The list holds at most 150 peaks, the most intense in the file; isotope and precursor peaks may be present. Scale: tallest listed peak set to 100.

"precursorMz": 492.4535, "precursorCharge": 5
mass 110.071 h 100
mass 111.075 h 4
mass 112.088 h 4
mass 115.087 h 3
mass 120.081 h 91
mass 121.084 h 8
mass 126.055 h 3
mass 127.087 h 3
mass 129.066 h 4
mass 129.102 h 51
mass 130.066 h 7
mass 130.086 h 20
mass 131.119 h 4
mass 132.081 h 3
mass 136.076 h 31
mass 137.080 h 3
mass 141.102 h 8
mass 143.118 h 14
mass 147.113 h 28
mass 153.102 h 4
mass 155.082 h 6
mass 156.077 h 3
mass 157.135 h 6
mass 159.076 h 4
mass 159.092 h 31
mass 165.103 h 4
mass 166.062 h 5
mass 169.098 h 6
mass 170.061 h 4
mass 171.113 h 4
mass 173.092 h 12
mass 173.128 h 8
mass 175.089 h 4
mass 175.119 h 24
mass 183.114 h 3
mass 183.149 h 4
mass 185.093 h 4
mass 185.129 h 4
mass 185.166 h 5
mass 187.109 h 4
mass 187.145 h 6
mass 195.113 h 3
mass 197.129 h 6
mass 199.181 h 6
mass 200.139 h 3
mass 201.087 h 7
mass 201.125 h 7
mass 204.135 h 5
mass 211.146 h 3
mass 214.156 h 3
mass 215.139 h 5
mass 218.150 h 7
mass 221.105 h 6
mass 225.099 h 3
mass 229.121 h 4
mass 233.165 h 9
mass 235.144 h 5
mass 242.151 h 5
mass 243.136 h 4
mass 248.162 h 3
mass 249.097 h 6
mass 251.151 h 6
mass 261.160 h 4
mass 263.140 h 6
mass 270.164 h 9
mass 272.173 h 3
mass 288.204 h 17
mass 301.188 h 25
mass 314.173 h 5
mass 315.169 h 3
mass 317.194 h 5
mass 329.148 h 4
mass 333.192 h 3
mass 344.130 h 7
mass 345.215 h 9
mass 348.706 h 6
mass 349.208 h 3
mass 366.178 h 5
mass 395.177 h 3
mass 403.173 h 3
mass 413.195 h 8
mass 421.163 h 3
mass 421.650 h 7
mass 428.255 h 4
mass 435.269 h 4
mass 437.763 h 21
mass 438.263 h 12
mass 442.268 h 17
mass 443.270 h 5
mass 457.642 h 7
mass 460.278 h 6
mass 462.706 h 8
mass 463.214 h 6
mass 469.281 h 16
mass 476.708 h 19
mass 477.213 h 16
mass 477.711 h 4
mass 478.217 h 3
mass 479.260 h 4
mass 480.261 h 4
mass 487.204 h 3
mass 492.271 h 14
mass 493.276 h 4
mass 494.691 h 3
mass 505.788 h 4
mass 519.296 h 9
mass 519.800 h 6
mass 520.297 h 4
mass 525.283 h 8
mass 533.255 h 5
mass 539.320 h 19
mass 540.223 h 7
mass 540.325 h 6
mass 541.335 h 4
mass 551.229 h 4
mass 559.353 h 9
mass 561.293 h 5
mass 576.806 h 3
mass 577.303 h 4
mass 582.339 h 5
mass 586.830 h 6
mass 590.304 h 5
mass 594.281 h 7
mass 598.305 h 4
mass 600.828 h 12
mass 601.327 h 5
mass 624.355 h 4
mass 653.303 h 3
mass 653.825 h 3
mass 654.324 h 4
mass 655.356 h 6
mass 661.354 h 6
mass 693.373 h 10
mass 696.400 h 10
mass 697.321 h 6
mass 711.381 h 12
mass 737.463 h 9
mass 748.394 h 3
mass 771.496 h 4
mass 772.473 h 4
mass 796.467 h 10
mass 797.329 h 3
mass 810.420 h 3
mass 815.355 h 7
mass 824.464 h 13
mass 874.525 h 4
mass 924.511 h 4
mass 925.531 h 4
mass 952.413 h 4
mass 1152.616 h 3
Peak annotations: 110.071 (H immonium) | 111.075 (H immonium isotope) | 120.081 (F immonium) | 121.084 (F immonium isotope) | 129.102 (y1-H2O+) | 130.086 (y1-NH3+) | 147.113 (y1+) | 200.139 (y2-H2O+) | 201.125 (y2-NH3+) | 218.150 (y2+) | 314.173 (internal ELA) | 344.130 (internal PMD) | 348.706 (y6++) | 349.208 (y6++ isotope) | 366.178 (internal DIH) | 395.177 (b3-H2O+) | 413.195 (b3+) | 442.268 (y4-H2O+) | 443.270 (y4-H2O+ isotope) | 460.278 (y4+) | 476.708 (b8++) | 477.213 (b8++ isotope) | 477.711 (b8++ 2nd isotope) | 478.217 (b8++ 3rd isotope) | 479.260 (internal IHVE) | 533.255 (b9++) | 540.223 (internal PSSMH) | 559.353 (y5+) | 576.806 (y10++) | 577.303 (y10++ isotope) | 653.825 (b11++) | 654.324 (b11++ isotope) | 696.400 (y6+) | 797.329 (b7-H2O+) | 815.355 (b7+) | 924.511 (y8+) | 952.413 (b8+) | 1152.616 (y10+)
Best hit: FQHPSSMHILQPMDIHVELAK 0.90
Precursor error: +0.6 ppm
Cleavages seen: 11 of 20
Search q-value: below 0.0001
Source protein: Vacuolar protein sorting 13 homolog C (VPS13C, G1SID3)
Location: 772-792
Species: Oryctolagus cuniculus
Residues whose order the peaks leave open: F1-H3, P4-M7, L10-Q11, P12-M13, D14-I15, E18-L19

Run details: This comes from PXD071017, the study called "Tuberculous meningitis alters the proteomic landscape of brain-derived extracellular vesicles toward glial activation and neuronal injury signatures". Source species: Oryctolagus cuniculus. Digestion: trypsin. Instrument of acquisition: Orbitrap Exploris 240.